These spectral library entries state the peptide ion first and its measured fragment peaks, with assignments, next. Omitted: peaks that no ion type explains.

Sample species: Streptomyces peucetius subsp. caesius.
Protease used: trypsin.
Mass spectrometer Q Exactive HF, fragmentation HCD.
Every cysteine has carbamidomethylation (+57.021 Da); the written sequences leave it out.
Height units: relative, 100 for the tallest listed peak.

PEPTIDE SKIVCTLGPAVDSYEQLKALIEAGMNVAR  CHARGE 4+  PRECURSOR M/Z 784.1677
• mass_to_charge:215.140 RelativeIntensity:8 annotation:internal TL
• mass_to_charge:216.134 RelativeIntensity:12 annotation:b2
• mass_to_charge:226.119 RelativeIntensity:10 annotation:internal GPA
• mass_to_charge:240.097 RelativeIntensity:5 annotation:internal EQ-H2O
• mass_to_charge:243.133 RelativeIntensity:9 annotation:internal IE
• mass_to_charge:246.156 RelativeIntensity:16 annotation:y2
• mass_to_charge:258.108 RelativeIntensity:9 annotation:internal EQ
• mass_to_charge:268.165 RelativeIntensity:8 annotation:internal LGP
• mass_to_charge:293.113 RelativeIntensity:6 annotation:internal YE
• mass_to_charge:311.207 RelativeIntensity:8 annotation:b3-H2O
• mass_to_charge:329.218 RelativeIntensity:8 annotation:b3
• mass_to_charge:345.225 RelativeIntensity:10 annotation:y3
• mass_to_charge:421.172 RelativeIntensity:6 annotation:internal YEQ
• mass_to_charge:428.289 RelativeIntensity:17 annotation:b4
• mass_to_charge:442.242 RelativeIntensity:7 annotation:y4-NH3
• mass_to_charge:459.268 RelativeIntensity:40 annotation:y4
• mass_to_charge:495.171 RelativeIntensity:5 annotation:internal DSYE
• mass_to_charge:588.317 RelativeIntensity:9 annotation:b5
• mass_to_charge:590.309 RelativeIntensity:26 annotation:y5
• mass_to_charge:647.330 RelativeIntensity:100 annotation:y6
• mass_to_charge:671.350 RelativeIntensity:5 annotation:b6-H2O
• mass_to_charge:689.366 RelativeIntensity:13 annotation:b6
• mass_to_charge:718.368 RelativeIntensity:66 annotation:y7
• mass_to_charge:802.451 RelativeIntensity:21 annotation:b7
• mass_to_charge:829.402 RelativeIntensity:7 annotation:y8-H2O
• mass_to_charge:847.410 RelativeIntensity:70 annotation:y8
• mass_to_charge:859.470 RelativeIntensity:25 annotation:b8
• mass_to_charge:947.001 RelativeIntensity:9 annotation:y17^2+
• mass_to_charge:960.494 RelativeIntensity:40 annotation:y9
• mass_to_charge:1004.510 RelativeIntensity:17 annotation:y18^2+
• mass_to_charge:1027.561 RelativeIntensity:24 annotation:b10
• mass_to_charge:1031.036 RelativeIntensity:13 annotation:b19^2+
• mass_to_charge:1073.574 RelativeIntensity:26 annotation:y10
• mass_to_charge:1087.592 RelativeIntensity:13 annotation:b20^2+
• mass_to_charge:1126.623 RelativeIntensity:10 annotation:b11
• mass_to_charge:1144.617 RelativeIntensity:35 annotation:y11
• mass_to_charge:1241.649 RelativeIntensity:8 annotation:b12
• mass_to_charge:1385.784 RelativeIntensity:7 annotation:y13
Certainty: very high

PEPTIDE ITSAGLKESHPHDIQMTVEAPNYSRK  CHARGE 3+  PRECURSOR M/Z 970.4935
• mass_to_charge:215.139 RelativeIntensity:24 annotation:b2
• mass_to_charge:216.098 RelativeIntensity:10 annotation:internal SAG
• mass_to_charge:235.119 RelativeIntensity:29 annotation:internal HP
• mass_to_charge:284.161 RelativeIntensity:30 annotation:b3-H2O
• mass_to_charge:329.183 RelativeIntensity:9 annotation:internal SAGL
• mass_to_charge:350.146 RelativeIntensity:22 annotation:internal PHD
• mass_to_charge:355.198 RelativeIntensity:10 annotation:b4-H2O
• mass_to_charge:402.232 RelativeIntensity:11 annotation:a5
• mass_to_charge:412.219 RelativeIntensity:14 annotation:b5-H2O
• mass_to_charge:430.229 RelativeIntensity:20 annotation:b5
• mass_to_charge:463.230 RelativeIntensity:11 annotation:internal PHDI
• mass_to_charge:515.316 RelativeIntensity:10 annotation:a6
• mass_to_charge:525.302 RelativeIntensity:12 annotation:b6-H2O
• mass_to_charge:543.314 RelativeIntensity:10 annotation:b6
• mass_to_charge:591.289 RelativeIntensity:9 annotation:internal PHDIQ
• mass_to_charge:687.346 RelativeIntensity:57 annotation:b13^2+
• mass_to_charge:743.887 RelativeIntensity:26 annotation:b14^2+
• mass_to_charge:764.406 RelativeIntensity:100 annotation:y6
• mass_to_charge:782.428 RelativeIntensity:12 annotation:b8-H2O
• mass_to_charge:800.442 RelativeIntensity:12 annotation:b8
• mass_to_charge:807.915 RelativeIntensity:41 annotation:b15^2+
• mass_to_charge:835.442 RelativeIntensity:89 annotation:y7
• mass_to_charge:873.429 RelativeIntensity:15 annotation:b16^2+
• mass_to_charge:914.954 RelativeIntensity:25 annotation:b17-H2O^2+
• mass_to_charge:923.953 RelativeIntensity:11 annotation:b17^2+
• mass_to_charge:943.469 RelativeIntensity:41 annotation:y16^2+
• mass_to_charge:964.485 RelativeIntensity:94 annotation:y8
• mass_to_charge:996.543 RelativeIntensity:20 annotation:a10
• mass_to_charge:1006.524 RelativeIntensity:16 annotation:b10-H2O
• mass_to_charge:1024.545 RelativeIntensity:65 annotation:b10
• mass_to_charge:1038.012 RelativeIntensity:10 annotation:b19^2+
• mass_to_charge:1055.508 RelativeIntensity:13 annotation:y18^2+
• mass_to_charge:1063.557 RelativeIntensity:48 annotation:y9
• mass_to_charge:1073.523 RelativeIntensity:11 annotation:b20^2+
• mass_to_charge:1120.019 RelativeIntensity:13 annotation:y19^2+
• mass_to_charge:1164.605 RelativeIntensity:63 annotation:y10
• mass_to_charge:1184.084 RelativeIntensity:18 annotation:y20^2+
• mass_to_charge:1295.639 RelativeIntensity:66 annotation:y11
• mass_to_charge:1348.148 RelativeIntensity:16 annotation:y24^2+
• mass_to_charge:1373.667 RelativeIntensity:12 annotation:b13
• mass_to_charge:1423.702 RelativeIntensity:38 annotation:y12
• mass_to_charge:1536.780 RelativeIntensity:33 annotation:y13
• mass_to_charge:1651.813 RelativeIntensity:26 annotation:y14
• mass_to_charge:1885.936 RelativeIntensity:20 annotation:y16
Certainty: very high

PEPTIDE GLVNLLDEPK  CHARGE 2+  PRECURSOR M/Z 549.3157
• mass_to_charge:84.045 RelativeIntensity:5 annotation:imm E-H2O
• mass_to_charge:84.081 RelativeIntensity:12 annotation:imm K-NH3
• mass_to_charge:86.097 RelativeIntensity:100 annotation:imm L/I
• mass_to_charge:102.056 RelativeIntensity:5 annotation:imm E
• mass_to_charge:129.103 RelativeIntensity:18 annotation:y1-H2O
• mass_to_charge:130.087 RelativeIntensity:4 annotation:y1-NH3
• mass_to_charge:143.118 RelativeIntensity:91 annotation:a2
• mass_to_charge:147.113 RelativeIntensity:12 annotation:y1
• mass_to_charge:171.113 RelativeIntensity:45 annotation:b2
• mass_to_charge:200.140 RelativeIntensity:10 annotation:internal NL-CO
• mass_to_charge:201.124 RelativeIntensity:4 annotation:internal LD-CO
• mass_to_charge:214.119 RelativeIntensity:19 annotation:internal VN
• mass_to_charge:226.155 RelativeIntensity:9 annotation:y2-H2O
• mass_to_charge:228.135 RelativeIntensity:11 annotation:internal NL
• mass_to_charge:229.119 RelativeIntensity:5 annotation:internal LD
• mass_to_charge:244.166 RelativeIntensity:54 annotation:y2
• mass_to_charge:270.182 RelativeIntensity:7 annotation:b3
• mass_to_charge:327.203 RelativeIntensity:5 annotation:internal LVN
• mass_to_charge:341.219 RelativeIntensity:4 annotation:internal NLL
• mass_to_charge:355.198 RelativeIntensity:20 annotation:y3-H2O
• mass_to_charge:367.198 RelativeIntensity:4 annotation:b4-NH3
• mass_to_charge:373.209 RelativeIntensity:5 annotation:y3
• mass_to_charge:456.247 RelativeIntensity:4 annotation:internal NLLD
• mass_to_charge:488.236 RelativeIntensity:18 annotation:y4
• mass_to_charge:601.320 RelativeIntensity:25 annotation:y5
• mass_to_charge:714.404 RelativeIntensity:19 annotation:y6
• mass_to_charge:811.417 RelativeIntensity:5 annotation:y7-NH3
• mass_to_charge:828.447 RelativeIntensity:30 annotation:y7
• mass_to_charge:927.517 RelativeIntensity:11 annotation:y8
Certainty: very high